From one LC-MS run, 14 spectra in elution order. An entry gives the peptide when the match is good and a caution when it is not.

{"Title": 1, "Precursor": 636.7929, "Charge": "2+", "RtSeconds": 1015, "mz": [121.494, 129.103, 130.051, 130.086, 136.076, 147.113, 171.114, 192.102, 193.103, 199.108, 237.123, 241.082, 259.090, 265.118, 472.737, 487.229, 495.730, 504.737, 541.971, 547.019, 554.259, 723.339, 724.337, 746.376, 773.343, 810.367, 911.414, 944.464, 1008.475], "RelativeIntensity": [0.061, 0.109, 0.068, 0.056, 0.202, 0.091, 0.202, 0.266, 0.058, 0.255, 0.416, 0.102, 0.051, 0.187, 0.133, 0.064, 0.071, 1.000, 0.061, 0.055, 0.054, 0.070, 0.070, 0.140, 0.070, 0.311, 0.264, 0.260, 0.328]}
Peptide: YTPTSGM[Oxidation]TEAAK
Chance of being right: 90%
Calculated monoisotopic mass: 1271.5704 Da
From protein: Probable beta-glucosidase A (bglA, Q2UUD6)
Taxon: Aspergillus oryzae
Fragment assignments: 129.103 y1-H2O, 130.086 y1-NH3, 136.076 imm Y, 147.113 y1, 171.114 internal TP-CO, 199.108 internal TP, 237.123 a2, 265.118 b2, 472.737 y10-CH4SO^2, 495.730 y10-H2O^2, 504.737 y10^2, 723.339 y7, 810.367 y8, 911.414 y9, 944.464 y10-CH4SO, 1008.475 y10

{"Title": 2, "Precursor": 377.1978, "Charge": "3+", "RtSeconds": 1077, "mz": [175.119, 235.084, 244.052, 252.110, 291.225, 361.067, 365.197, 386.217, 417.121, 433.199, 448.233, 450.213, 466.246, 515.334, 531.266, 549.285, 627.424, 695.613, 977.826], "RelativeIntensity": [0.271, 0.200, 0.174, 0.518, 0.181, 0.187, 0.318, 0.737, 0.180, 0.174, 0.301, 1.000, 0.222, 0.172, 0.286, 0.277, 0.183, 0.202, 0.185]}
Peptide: NHITTIM[Oxidation]QR
Chance of being right: 85%
Calculated monoisotopic mass: 1128.5710 Da
From protein: Endo-1,4-beta-xylanase F1 (xynF1, O94163)
Taxon: Aspergillus oryzae
Fragment assignments: 175.119 y1, 235.084 b2-NH3, 252.110 b2, 365.197 b3, 386.217 y3-CH4SO, 448.233 b4-H2O, 450.213 y3, 466.246 b4, 549.285 b5-H2O

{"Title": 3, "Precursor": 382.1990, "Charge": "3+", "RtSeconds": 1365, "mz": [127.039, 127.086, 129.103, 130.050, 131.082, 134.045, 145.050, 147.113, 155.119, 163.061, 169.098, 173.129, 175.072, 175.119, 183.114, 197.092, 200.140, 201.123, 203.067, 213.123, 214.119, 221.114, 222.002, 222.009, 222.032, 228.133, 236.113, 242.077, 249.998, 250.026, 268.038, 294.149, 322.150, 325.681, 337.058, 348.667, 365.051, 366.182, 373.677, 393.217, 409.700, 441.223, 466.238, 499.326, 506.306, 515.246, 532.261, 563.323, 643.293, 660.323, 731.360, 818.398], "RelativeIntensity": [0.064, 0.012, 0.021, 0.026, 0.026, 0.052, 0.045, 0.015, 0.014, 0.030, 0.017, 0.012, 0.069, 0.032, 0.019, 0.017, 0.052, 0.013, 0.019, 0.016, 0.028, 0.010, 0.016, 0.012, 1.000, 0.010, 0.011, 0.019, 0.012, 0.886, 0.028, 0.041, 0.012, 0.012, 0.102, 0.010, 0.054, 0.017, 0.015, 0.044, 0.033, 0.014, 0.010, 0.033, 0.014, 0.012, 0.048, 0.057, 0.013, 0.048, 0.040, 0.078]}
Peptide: VNLSAQGHYR
Chance of being right: 90%
Calculated monoisotopic mass: 1143.5785 Da
From protein: xanthine dehydrogenase (AO090003001099, Q2UJS1)
Taxon: Aspergillus oryzae
Fragment assignments: 175.119 y1, 197.092 b2-NH3, 214.119 b2, 322.150 y5-NH3^2, 366.182 y6^2, 409.700 y7^2, 466.238 y8^2, 532.261 y4, 643.293 y5-NH3, 660.323 y5, 731.360 y6, 818.398 y7

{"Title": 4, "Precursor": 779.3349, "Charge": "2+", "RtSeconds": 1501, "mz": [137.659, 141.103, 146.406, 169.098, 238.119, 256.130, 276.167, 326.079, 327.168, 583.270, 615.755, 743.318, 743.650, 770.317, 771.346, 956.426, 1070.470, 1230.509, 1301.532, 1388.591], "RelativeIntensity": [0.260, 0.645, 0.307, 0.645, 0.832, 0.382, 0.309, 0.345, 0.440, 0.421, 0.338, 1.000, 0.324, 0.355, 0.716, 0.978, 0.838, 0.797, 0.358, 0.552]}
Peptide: no peptide assigned

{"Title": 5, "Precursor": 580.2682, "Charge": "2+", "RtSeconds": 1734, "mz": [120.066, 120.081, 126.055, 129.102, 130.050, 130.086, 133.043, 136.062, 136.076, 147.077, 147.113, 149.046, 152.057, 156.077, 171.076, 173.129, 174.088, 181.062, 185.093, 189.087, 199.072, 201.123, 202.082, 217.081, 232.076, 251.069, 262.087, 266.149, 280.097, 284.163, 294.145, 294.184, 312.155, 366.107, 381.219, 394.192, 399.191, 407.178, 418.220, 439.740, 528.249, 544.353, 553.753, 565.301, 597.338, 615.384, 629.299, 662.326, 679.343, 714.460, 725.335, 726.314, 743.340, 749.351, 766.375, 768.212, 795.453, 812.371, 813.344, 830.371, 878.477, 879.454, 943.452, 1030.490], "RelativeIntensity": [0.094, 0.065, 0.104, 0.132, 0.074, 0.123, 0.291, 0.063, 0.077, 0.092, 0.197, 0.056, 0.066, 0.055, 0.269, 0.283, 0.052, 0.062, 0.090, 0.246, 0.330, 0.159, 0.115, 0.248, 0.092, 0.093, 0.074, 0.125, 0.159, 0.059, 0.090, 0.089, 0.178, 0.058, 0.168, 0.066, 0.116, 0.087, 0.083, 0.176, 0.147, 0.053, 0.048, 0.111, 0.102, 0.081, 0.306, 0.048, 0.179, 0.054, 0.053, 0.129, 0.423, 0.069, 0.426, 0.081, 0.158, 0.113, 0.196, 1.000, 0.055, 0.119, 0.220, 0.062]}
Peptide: ESLSNTM[Oxidation]SFK
Chance of being right: 99%
Calculated monoisotopic mass: 1158.5227 Da
From protein: DNA, SC113 (AO090113000195, Q2U5C8)
Taxon: Aspergillus oryzae
Fragment assignments: 120.081 imm F, 129.102 y1-H2O, 130.086 y1-NH3, 147.113 y1, 173.129 internal SL-CO, 174.088 internal SN-CO, 189.087 a2, 199.072 b2-H2O, 201.123 internal SL, 202.082 internal SN, 217.081 b2, 294.184 y2, 312.155 b3-H2O, 381.219 y3, 399.191 b4-H2O, 407.178 y7-NH3^2, 528.249 y4, 565.301 y5-CH4SO, 629.299 y5, 679.343 y6-CH4SO, 725.335 y6-H2O, 726.314 y6-NH3, 743.340 y6, 766.375 y7-CH4SO, 812.371 y7-H2O, 813.344 y7-NH3, 830.371 y7, 879.454 y8-CH4SO, 943.452 y8, 1030.490 y9

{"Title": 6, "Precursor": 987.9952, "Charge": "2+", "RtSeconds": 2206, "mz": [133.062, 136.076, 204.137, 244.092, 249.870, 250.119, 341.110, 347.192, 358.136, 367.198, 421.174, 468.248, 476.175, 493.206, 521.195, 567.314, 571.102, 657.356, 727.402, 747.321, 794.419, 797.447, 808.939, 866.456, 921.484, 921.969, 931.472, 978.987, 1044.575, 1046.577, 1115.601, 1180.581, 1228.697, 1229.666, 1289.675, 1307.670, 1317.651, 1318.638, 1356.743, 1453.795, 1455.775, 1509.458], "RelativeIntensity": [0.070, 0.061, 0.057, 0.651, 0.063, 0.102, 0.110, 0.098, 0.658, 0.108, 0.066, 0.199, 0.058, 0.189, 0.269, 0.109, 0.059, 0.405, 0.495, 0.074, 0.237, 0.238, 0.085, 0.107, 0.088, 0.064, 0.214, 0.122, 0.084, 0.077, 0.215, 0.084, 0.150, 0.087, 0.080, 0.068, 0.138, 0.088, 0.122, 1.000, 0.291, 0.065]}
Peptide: unidentified

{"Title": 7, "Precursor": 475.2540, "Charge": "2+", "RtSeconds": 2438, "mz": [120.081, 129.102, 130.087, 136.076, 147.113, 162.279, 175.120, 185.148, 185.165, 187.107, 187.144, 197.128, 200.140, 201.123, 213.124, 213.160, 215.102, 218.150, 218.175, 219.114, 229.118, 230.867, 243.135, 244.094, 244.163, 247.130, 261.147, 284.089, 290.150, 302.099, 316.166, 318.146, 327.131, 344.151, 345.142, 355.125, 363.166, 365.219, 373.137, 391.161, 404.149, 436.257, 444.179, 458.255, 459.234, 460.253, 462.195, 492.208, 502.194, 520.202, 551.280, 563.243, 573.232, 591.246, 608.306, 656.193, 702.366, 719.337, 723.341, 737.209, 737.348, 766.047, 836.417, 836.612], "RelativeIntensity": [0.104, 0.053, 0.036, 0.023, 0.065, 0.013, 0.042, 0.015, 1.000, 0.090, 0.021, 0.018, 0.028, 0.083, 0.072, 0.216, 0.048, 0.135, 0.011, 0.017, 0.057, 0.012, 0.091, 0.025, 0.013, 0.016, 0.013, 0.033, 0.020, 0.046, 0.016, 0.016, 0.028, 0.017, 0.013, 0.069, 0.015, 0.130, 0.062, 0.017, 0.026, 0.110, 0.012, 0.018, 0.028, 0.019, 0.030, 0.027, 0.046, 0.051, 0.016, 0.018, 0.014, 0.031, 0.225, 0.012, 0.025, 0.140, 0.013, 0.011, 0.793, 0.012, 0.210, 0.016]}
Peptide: LVEGEM[Oxidation]KK
Chance of being right: 85%
Calculated monoisotopic mass: 948.4950 Da
From protein: PROP1-like PPR domain-containing protein (KIW84_073580, A0A9D4VP22)
Taxon: Pisum sativum
Fragment assignments: 129.102 y1-H2O, 130.087 y1-NH3, 147.113 y1, 185.165 a2, 201.123 internal VE-CO, 213.160 b2, 229.118 internal VE, 551.280 y4, 608.306 y5, 719.337 y6-H2O, 737.348 y6, 836.417 y7

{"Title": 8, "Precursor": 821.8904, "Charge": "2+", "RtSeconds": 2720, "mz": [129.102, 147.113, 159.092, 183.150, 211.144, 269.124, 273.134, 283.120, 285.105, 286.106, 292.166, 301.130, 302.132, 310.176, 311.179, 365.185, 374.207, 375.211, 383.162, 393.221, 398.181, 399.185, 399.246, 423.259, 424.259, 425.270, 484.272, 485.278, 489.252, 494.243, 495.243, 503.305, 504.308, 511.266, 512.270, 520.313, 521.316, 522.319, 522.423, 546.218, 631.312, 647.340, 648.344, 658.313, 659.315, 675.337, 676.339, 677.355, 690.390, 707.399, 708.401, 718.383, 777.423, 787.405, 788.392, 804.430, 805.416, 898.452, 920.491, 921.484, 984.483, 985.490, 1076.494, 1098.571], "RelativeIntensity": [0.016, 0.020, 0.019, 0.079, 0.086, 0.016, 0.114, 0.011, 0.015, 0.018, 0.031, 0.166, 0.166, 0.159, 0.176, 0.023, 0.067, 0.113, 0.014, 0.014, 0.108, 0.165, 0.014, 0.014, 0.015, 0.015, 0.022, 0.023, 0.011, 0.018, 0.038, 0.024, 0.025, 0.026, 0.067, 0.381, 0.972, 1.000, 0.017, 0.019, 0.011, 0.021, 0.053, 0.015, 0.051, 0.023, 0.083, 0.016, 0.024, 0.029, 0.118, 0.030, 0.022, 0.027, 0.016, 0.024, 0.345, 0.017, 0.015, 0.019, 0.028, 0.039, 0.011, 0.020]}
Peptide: DSTNQLSGYQALAM[Oxidation]K
Chance of being right: 90%
Calculated monoisotopic mass: 1641.7668 Da
From protein: DNA, SC102 (AO090102000152, Q2UB14)
Taxon: Aspergillus oryzae
Fragment assignments: 129.102 y1-H2O, 147.113 y1, 286.106 b3-H2O, 365.185 y3, 546.218 b5, 677.355 y6, 920.491 y9-CH4SO, 984.483 y9

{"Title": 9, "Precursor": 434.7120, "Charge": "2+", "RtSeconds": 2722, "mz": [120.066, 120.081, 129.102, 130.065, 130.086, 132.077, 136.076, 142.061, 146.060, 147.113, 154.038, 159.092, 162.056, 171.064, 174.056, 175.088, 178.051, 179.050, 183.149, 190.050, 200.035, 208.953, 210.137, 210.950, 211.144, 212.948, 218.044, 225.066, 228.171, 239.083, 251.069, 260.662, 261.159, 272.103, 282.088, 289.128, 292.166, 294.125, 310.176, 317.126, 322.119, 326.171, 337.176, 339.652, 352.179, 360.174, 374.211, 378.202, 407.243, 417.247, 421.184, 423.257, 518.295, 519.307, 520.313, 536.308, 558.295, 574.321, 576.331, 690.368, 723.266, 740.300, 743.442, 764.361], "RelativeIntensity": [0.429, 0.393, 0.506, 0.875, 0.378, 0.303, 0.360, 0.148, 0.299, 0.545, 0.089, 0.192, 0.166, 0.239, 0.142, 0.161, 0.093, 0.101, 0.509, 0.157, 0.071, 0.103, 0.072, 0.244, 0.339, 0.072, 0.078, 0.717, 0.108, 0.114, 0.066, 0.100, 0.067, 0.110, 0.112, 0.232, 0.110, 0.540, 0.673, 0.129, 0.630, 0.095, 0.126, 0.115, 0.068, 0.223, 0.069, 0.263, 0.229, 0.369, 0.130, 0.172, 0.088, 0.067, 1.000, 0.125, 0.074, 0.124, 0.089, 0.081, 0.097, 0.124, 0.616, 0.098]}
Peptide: none found

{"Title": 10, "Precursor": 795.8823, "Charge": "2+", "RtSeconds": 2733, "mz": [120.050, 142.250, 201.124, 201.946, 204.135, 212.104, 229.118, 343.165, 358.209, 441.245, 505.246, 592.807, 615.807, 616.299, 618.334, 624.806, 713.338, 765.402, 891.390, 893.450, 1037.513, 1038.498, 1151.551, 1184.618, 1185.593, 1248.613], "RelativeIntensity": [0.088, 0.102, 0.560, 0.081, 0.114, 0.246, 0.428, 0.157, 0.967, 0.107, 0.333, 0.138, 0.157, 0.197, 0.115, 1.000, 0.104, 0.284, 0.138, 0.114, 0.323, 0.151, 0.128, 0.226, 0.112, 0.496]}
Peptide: DLNPNGSQFIM[Oxidation]PGGK
Chance of being right: 99%
Calculated monoisotopic mass: 1589.7508 Da
From protein: DNA, SC020 (AO090020000640, Q2U3S3)
Taxon: Aspergillus oryzae
Fragment assignments: 201.124 a2, 204.135 y2, 212.104 internal NP, 229.118 b2, 343.165 b3, 358.209 y4, 441.245 y5-CH4SO, 505.246 y5, 592.807 y12-CH4SO^2, 615.807 y12-H2O^2, 616.299 y12-NH3^2, 618.334 y6, 624.806 y12^2, 765.402 y7, 893.450 y8, 1037.513 y10, 1151.551 y11, 1248.613 y12

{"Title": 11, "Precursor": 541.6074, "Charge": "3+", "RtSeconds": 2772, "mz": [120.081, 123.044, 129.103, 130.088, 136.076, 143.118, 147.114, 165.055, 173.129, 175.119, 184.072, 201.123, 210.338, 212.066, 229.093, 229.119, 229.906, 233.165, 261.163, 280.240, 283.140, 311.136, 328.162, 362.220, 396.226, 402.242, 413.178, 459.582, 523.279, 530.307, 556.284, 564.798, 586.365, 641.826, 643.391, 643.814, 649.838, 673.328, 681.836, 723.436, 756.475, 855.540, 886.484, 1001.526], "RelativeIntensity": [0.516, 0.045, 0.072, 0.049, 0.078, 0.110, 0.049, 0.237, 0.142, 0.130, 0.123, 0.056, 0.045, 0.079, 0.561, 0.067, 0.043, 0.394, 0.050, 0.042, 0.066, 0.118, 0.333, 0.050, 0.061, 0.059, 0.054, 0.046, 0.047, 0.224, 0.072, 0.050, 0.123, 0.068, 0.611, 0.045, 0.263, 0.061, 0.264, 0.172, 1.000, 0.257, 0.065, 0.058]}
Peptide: FISM[Oxidation]QNYHNLLAR
Chance of being right: 75%
Alternatives: FISM[Oxidation]QNYHNLIAR [10%]
The I/L forms fit the peaks equally well.
Fragment assignments (first sequence): 120.081 imm F, 136.076 imm Y, 175.119 y1, 233.165 a2, 261.163 b2, 362.220 y6^2, 556.284 y9-NH3^2, 564.798 y9^2, 586.365 y5, 649.838 y11-CH4SO^2, 673.328 y11-NH3^2, 681.836 y11^2, 723.436 y6, 886.484 y7
Likely also present: NNVIIQLNR, charge 2, m/z 542.32; its peaks: 229.093 b2, 328.162 b3, 530.307 y4, 643.391 y5, 756.475 y6, 855.540 y7

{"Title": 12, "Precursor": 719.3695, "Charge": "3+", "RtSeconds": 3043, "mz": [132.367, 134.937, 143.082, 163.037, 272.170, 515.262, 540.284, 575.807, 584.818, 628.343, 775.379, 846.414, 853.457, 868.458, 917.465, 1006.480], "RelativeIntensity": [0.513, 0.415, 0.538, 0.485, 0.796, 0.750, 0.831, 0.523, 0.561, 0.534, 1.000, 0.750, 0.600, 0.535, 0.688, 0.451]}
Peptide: VAIVGHSFGGATAAAAM[Oxidation]LNEPR
Chance of being right: 90%
Calculated monoisotopic mass: 2155.0844 Da
From protein: 1-alkyl-2-acetylglycerophosphocholine esterase (AO090012000372, Q2UD03)
Taxon: Aspergillus oryzae
Fragment assignments: 143.082 internal AA, 272.170 y2, 515.262 y4, 540.284 b12-H2O^2, 575.807 b13-H2O^2, 584.818 b13^2, 628.343 y5, 775.379 y6, 846.414 y7, 853.457 y8-CH4SO, 868.458 b9, 917.465 y8

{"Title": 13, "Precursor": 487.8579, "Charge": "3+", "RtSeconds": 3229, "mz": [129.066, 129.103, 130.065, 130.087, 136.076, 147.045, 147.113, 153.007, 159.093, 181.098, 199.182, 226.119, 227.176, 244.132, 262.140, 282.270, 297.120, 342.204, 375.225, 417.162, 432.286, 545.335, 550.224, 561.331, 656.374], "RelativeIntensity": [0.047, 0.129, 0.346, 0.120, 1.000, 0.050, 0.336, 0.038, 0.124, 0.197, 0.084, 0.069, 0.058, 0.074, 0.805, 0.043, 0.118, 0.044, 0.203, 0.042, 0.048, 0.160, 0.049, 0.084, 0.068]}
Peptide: no confident match

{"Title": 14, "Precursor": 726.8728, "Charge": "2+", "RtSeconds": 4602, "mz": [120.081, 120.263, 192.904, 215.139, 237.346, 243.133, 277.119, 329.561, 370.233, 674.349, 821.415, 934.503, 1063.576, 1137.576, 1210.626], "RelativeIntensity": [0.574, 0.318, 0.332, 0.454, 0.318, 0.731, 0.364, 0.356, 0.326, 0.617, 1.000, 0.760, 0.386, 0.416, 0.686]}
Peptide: IEFELFSDVTPR
Chance of being right: 90%
Calculated monoisotopic mass: 1451.7296 Da
From protein: Peptidyl-prolyl cis-trans isomerase (AO090120000486, Q2U5W2)
Taxon: Aspergillus oryzae
Fragment assignments: 120.081 imm F, 215.139 a2, 243.133 b2, 277.119 internal EF, 674.349 y6, 821.415 y7, 934.503 y8, 1210.626 y10

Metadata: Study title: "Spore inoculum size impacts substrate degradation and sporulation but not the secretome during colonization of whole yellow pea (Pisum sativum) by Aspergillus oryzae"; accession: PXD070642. Species in the dataset: Lathyrus oleraceus and Aspergillus oryzae RIB40. Sample details: material: aqueous extract of colonized pea; time: 7 days; medium: whole yellow pea (solid-state fermentation). For digestion, trypsin was used. The instrument used was Orbitrap Exploris 480.